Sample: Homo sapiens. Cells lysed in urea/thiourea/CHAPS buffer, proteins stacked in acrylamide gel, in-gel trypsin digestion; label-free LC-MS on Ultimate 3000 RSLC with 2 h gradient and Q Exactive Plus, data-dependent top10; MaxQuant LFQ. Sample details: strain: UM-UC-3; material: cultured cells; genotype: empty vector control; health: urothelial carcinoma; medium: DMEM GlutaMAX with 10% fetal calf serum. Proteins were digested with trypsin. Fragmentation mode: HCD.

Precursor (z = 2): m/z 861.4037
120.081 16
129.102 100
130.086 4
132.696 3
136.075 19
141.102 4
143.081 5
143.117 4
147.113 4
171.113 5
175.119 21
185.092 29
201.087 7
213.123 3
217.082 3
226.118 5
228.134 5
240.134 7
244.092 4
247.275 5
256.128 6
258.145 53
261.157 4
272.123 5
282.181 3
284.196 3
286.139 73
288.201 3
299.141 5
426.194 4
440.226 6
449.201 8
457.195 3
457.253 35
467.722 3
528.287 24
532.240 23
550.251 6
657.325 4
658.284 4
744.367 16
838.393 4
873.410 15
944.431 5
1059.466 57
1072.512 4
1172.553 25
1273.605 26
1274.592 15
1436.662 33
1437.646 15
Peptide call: [Carbamidomethyl]-VEYTLGEESEAPGQR, probability 65% / VE[Carbamidomethyl]YTLGEESEAPGQR, probability 5%
The fragments leave the site open.
Observed mass: 1720.793 Da
Assigned peaks for the leading candidate: 175.119: y1, 457.253: y4, 528.287: y5, 657.325: y6, 744.367: y7, 873.410: y8, 1059.466: y10, 1172.553: y11, 1273.605: y12, 1436.662: y13, 286.139: b2, 449.201: b3, 550.251: b4, 440.226: y4-NH3, 532.240: b4-H2O, 129.102: a1, 258.145: a2, 143.117: internal-LG-CO, 171.113: internal-LG, 201.087: internal-EA, 217.082: internal-ES, 226.118: internal-APG, 136.075: Imm-Y